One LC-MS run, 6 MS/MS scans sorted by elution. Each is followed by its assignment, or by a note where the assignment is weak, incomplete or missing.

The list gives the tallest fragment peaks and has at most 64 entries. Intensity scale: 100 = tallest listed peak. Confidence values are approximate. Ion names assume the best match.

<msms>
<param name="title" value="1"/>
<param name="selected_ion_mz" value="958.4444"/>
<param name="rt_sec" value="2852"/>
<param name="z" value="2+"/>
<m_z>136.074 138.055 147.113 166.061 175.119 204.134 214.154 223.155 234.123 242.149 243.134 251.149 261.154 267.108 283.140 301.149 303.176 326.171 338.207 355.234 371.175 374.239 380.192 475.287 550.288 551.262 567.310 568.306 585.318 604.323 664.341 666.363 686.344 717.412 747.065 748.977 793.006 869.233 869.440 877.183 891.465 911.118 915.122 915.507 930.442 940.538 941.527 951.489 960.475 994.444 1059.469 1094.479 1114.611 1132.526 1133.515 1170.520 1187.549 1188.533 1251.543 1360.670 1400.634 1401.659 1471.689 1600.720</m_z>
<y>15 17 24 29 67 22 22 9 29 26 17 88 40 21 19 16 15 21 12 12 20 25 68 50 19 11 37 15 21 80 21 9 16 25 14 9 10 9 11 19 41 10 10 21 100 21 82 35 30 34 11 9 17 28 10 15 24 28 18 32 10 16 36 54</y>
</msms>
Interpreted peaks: {"y1+": 175.119, "a2+": 223.155, "b2+": 251.149, "b3+": 380.192, "y5-CH4SO+": 604.323, "b6+": 664.341, "y8-CH4SO+": 930.442, "y8+": 994.444, "y10-CH4SO+": 1187.549, "y10+": 1251.543, "y13-CH4SO+": 1471.689}
Top candidate: IHEANVQEPNDM[Oxidation]AQFR at M+1
Probability correct: 70%
Observed mass: 1914.874 Da (M+1 peak)

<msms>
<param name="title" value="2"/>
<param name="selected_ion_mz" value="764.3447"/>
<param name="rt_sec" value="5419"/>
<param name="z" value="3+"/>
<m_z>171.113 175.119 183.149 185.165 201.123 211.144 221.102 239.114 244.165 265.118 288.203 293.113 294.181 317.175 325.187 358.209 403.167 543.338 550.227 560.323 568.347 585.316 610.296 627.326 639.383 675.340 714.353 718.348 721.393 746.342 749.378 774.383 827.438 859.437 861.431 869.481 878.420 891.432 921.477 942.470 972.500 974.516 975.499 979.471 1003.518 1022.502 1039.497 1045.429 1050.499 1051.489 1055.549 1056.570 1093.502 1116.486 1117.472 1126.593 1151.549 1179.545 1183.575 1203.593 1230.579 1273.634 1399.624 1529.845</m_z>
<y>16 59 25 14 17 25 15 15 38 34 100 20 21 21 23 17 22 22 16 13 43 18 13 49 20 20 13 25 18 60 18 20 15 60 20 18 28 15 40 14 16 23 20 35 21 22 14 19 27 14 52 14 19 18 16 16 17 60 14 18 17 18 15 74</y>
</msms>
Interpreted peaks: -
Top candidate: unidentified
Observed mass: 2290.012 Da

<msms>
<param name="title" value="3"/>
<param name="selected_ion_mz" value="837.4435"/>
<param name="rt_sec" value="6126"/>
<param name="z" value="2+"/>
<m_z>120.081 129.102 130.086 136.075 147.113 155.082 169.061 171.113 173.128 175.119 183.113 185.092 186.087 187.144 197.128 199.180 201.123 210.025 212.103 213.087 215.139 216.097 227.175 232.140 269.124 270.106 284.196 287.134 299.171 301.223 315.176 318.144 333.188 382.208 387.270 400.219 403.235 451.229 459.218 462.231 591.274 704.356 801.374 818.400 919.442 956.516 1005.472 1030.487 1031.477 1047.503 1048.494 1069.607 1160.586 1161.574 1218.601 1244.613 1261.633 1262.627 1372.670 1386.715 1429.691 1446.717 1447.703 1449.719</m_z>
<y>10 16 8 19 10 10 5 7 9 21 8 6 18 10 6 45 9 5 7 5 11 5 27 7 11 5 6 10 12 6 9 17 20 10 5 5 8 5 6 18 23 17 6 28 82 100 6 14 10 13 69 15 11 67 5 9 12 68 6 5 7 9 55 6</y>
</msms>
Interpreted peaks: {"internal LG": 171.113, "y1+": 175.119, "internal GQ": 186.087, "internal TL-CO": 187.144, "internal TL-H2O": 197.128, "a2+": 199.180, "internal TL": 215.139, "internal TN": 216.097, "b2+": 227.175, "y2+": 232.140, "internal GQT-H2O": 269.124, "b3+": 284.196, "internal GQT": 287.134, "internal LGQ": 299.171, "y3-H2O+": 315.176, "y3+": 333.188, "internal LGQT": 400.219, "y8-H2O++": 451.229, "y4+": 462.231, "y5+": 591.274, "y6+": 704.356, "y7-NH3+": 801.374, "y7+": 818.400, "y8+": 919.442, "y9-H2O+": 1030.487, "y9+": 1048.494, "y10+": 1161.574, "y11-H2O+": 1244.613, "y11+": 1262.627, "y12-H2O+": 1372.670, "y13-H2O+": 1429.691, "y13+": 1447.703}
Top candidate: ILGQTLQ[Deamidated]TNLEETGR
Probability correct: 95%
Share of listed intensity explained: 65%
Bonds covered: 13 of 14
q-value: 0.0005
Species: Schistosoma mansoni
Observed mass: 1672.872 Da
Order not shown by the fragments: none

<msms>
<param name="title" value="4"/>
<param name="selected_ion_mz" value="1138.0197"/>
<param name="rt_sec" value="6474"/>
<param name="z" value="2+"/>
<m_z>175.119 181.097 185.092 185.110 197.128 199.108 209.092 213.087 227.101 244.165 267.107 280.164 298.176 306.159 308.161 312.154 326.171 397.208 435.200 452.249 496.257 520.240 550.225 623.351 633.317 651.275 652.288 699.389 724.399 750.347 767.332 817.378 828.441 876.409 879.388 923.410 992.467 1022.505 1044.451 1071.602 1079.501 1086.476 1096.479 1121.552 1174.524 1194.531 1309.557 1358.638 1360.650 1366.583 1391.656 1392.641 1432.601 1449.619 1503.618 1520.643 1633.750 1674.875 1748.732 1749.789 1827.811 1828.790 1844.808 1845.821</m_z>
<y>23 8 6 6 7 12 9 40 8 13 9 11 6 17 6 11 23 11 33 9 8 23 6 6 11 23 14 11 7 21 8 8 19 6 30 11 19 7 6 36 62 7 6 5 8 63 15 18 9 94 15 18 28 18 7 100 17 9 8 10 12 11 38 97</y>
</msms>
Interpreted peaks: {"y4+": 496.257, "y5+": 633.317, "y15++": 876.409, "y8+": 1022.505, "b9+": 1044.451}
Top candidate: YETEHNNGVAHFLEHMAFK at M+1
Probability correct: 60%
Observed mass: 2274.025 Da (M+1 peak)

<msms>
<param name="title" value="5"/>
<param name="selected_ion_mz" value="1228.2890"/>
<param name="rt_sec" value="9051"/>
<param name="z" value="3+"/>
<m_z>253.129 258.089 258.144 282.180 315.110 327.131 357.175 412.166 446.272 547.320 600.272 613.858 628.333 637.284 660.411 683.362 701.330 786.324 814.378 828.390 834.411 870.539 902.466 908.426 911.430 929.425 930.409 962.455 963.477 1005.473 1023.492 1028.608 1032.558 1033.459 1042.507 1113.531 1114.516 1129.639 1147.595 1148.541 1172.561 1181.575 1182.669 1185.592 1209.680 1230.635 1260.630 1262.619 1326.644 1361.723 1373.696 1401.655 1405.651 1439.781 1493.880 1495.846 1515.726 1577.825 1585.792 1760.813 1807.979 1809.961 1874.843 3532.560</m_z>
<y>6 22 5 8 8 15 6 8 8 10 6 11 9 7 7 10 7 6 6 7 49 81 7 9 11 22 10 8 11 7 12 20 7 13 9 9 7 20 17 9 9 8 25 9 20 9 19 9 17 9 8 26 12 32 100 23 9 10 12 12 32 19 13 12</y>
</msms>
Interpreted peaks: {"internal PC[Carbamidomethyl]": 258.089, "internal EK": 258.144, "internal PLA": 282.180, "internal GPC[Carbamidomethyl]": 315.110, "b3-H2O+": 327.131, "internal PTGT": 357.175, "internal GPC[Carbamidomethyl]P": 412.166, "y4+": 446.272, "y5+": 547.320, "y12++": 613.858, "y6+": 660.411, "b6+": 683.362, "b12++": 701.330, "b15-NH3++": 828.390, "y8+": 870.539, "b17-NH3++": 929.425, "y10+": 1028.608, "y11+": 1129.639, "y12-NH3+": 1209.680, "b12+": 1401.655, "y15+": 1493.880, "b14+": 1585.792, "y18+": 1807.979, "b17+": 1874.843}
Top candidate: NTEKPLAYTHMDIASSN[Deamidated]GPC[Carbamidomethyl]PGIPTGTPILTLASR at M+1
Probability correct: 50%
Runners-up: NTEKPLAYTHMDIASSNGPC[Carbamidomethyl]PGIPTGTPILTLASR at M+2 40%
A deamidated peptide is hard to tell from a heavier isotope of the unmodified one.
Observed mass: 3681.845 Da (M+1 peak)

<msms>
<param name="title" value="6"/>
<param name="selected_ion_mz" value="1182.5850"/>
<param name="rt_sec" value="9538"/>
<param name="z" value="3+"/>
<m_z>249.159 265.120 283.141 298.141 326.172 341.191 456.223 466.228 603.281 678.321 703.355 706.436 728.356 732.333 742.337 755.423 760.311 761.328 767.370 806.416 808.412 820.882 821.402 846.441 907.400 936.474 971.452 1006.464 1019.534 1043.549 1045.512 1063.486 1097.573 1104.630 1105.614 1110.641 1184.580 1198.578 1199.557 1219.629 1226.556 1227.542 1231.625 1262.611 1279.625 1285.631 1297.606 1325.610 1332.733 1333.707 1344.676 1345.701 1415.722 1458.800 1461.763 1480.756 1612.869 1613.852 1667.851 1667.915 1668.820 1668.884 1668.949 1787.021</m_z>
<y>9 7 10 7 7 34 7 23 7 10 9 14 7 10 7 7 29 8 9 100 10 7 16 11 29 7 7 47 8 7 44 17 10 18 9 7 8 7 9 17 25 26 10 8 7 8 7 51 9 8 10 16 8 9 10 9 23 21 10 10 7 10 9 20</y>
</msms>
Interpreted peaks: {"internal PIN[Deamidated]": 326.172, "y3+": 341.191, "y4+": 456.223, "internal PGPVD": 466.228, "a7+": 732.333, "b7+": 760.311, "y8+": 806.416, "b8+": 907.400, "b9+": 1006.464, "b10+": 1063.486, "y11+": 1104.630, "y12+": 1219.629, "b11+": 1226.556, "b24-H2O++": 1297.606, "b12+": 1325.610, "y13+": 1332.733, "y14+": 1461.763}
Top candidate: SSEGVYHFVGYVPIN[Deamidated]GTLYELDGLKPGPVDHGK
Probability correct: 85%
Runners-up: SSEGVYHFVGYVPINGTLYELDGLKPGPVDHGK at M+1 5%
A deamidated peptide is hard to tell from a heavier isotope of the unmodified one.
Share of listed intensity explained: 46%
Bonds covered: 13 of 32
Species: Schistosoma mansoni
Observed mass: 3544.733 Da
Order not shown by the fragments: S1-H7, P13-Y19, G23-K25, P26-V29, H31-K33

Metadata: In terms of species, the sample is from Schistosoma mansoni. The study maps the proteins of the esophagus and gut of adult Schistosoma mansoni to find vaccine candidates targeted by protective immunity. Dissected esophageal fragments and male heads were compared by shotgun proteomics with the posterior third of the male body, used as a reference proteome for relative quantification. The sample: material: male head; time: adult, 45 days after mouse infection; sex: male. Digestion protease: trypsin.